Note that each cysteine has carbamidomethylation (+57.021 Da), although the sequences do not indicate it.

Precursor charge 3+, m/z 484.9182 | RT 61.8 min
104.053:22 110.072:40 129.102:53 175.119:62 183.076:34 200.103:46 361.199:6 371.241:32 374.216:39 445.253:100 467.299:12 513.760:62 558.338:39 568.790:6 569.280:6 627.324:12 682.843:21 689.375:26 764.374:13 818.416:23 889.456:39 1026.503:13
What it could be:
- AQVQHAEMLAAQR (prob. 0.99)
Molecular formula: C60H101N21O19S; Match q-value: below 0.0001; Protein match: cysteine synthase (PP_1113, Q88NU1); Precursor neutral mass: 1451.733 Da; Residues whose order the peaks leave open: A1-Q2, V3-Q4, A11-Q12
Annotation:
445.25 y4
513.76 y9²⁺
175.12 y1
200.10 b2
110.07 imm H
889.46 y8
374.22 y3
558.34 y5
183.08 b2-NH3
689.38 y6
818.42 y7
104.05 imm M
682.84 y12-NH3²⁺
764.37 b7
1026.50 y9
627.32 y11²⁺
569.28 y10-NH3²⁺
568.79 y10-H2O²⁺

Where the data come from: Sample source (organism): Pseudomonas putida KT2440. Experimental condition: strain: PaW85 (KT2440 isogenic); material: whole cells; genotype: rluA deletion; medium: M9 glucose + casamino acids; time: mid-log phase. The digesting enzyme was trypsin. Mass spectrometer used: LTQ Orbitrap XL.